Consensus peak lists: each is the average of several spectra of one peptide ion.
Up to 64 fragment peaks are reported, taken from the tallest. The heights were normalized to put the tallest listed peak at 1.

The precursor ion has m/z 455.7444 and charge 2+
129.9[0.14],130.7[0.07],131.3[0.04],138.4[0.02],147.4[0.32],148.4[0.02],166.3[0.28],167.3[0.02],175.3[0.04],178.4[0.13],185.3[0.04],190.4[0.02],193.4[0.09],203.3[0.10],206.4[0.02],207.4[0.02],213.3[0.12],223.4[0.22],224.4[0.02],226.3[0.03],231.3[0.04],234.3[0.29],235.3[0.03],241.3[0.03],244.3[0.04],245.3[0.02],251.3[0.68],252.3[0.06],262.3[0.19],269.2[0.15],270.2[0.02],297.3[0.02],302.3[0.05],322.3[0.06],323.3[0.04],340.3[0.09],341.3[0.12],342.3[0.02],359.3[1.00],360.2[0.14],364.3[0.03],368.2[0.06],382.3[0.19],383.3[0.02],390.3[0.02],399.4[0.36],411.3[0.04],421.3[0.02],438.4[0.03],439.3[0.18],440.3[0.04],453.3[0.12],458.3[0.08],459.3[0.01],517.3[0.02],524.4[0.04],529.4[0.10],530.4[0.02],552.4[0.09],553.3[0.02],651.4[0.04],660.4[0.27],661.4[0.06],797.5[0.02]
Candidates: {"LHMAVPDK": "99%"}
Mods: none; Elemental formula: C40H67N11O11S; Explained intensity: 58%; Stretches of unproven order: none
Peak identities:
ion	m/z
y3	359.3
b2	251.3
y7++	399.4
y1	147.4
y6	660.4
y2	262.3
b3	382.3
y3 M+1	360.2
y3-H2O	341.3
b4	453.3
y5	529.4
b5	552.4
y4	458.3
y6 M+1	661.4
a5	524.4
b3-H2O	364.3
b3 M+1	383.3
b5 M+1	553.3
y5 M+1	530.4
y4 M+1	459.3

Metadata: Origin (species): Zea mays. Fragmentation method: HCD. MS2 resolution: low (0.5 m/z tolerance).